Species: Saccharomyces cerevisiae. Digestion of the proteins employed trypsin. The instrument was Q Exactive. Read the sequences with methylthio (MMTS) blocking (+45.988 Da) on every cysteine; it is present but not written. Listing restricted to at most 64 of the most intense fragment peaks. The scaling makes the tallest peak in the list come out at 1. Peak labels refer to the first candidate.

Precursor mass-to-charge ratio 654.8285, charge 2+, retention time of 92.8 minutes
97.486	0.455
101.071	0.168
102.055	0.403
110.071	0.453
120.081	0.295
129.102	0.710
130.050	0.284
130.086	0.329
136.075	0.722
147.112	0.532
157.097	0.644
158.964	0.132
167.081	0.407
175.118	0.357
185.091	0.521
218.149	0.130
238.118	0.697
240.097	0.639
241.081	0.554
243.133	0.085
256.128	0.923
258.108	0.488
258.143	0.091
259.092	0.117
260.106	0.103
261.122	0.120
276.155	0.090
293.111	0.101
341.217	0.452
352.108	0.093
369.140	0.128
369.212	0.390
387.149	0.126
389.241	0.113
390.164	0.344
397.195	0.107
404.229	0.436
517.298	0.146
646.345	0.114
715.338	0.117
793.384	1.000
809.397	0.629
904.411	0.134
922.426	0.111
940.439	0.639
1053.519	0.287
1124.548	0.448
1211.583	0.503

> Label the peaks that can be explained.
y1 +K 147.112; y2 +E 276.155; y3 +L 389.241; y4 +Q 517.298; y5 +E 646.345; y6 +Y 809.397; y7 +M 940.439; y8 +L 1053.519; y9 +A 1124.548; y10 +S 1211.583; b2 +PS 185.091; b3 +A 256.128; b4 +L 369.212; y1-H2O 129.102; y1-NH3 130.086; y2-H2O 258.143; y7-H2O 922.426; b2-H2O 167.081; b3-H2O 238.118; a2 157.097; a4 341.217; EQ-H2O internal 240.097; LE internal 243.133; EQ internal 258.108; YE internal 293.111; Imm-Q 101.071; Imm-E 102.055; Imm-Y 136.075

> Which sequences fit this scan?
PSALMYEQLEK
Est. probability: 99%
Other possibilities: n/a

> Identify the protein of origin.
Uncharacterized protein YOL098C (YOL098C, Q12496), residues 456 to 466.

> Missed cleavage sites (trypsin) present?
No, none.